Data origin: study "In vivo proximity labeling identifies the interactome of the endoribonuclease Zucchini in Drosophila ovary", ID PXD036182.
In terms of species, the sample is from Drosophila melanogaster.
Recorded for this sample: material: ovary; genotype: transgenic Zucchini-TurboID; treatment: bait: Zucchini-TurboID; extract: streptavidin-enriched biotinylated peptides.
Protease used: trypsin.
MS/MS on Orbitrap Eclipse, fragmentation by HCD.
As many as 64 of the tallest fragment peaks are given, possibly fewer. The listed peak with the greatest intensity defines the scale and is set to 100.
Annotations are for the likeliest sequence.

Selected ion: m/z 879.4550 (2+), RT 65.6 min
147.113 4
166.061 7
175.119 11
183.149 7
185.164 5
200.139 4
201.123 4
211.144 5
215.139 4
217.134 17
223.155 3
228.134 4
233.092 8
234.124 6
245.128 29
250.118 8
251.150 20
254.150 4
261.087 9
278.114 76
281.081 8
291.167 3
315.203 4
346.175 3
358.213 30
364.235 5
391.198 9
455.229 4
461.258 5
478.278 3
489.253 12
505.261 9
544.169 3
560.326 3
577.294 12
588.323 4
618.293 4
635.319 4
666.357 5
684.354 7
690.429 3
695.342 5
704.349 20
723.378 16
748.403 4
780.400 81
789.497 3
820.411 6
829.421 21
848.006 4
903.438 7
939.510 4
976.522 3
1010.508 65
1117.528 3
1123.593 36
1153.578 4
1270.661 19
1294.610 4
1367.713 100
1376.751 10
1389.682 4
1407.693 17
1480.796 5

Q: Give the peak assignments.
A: 175.119 -> y_1+ | 666.357 -> y_6+ | 723.378 -> y_7+ | 780.400 -> y_8+ | 1010.508 -> y_10+ | 1123.593 -> y_11+ | 1270.661 -> y_12+ | 1367.713 -> y_13+ | 684.354 -> y_13++ | 1480.796 -> y_14+ | 278.114 -> b_2+ | 391.198 -> b_3+ | 635.319 -> b_5+ | 748.403 -> b_6+ | 261.087 -> b_2-NH3+ | 618.293 -> b_5-NH3+ | 250.118 -> a_2+ | 183.149 -> LP-CO internal | 200.139 -> NL-CO internal | 211.144 -> LP internal | 215.139 -> TI internal | 217.134 -> PF-CO internal | 228.134 -> NL internal | 245.128 -> PF internal | 358.213 -> LPF internal | 489.253 -> PFLM internal | 588.323 -> PFLMV internal

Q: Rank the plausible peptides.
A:
- YNLPFLMVGGGGYTIR (confidence 99%)

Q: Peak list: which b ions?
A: b2, b3, b5 and b6.

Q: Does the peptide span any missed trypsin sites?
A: None.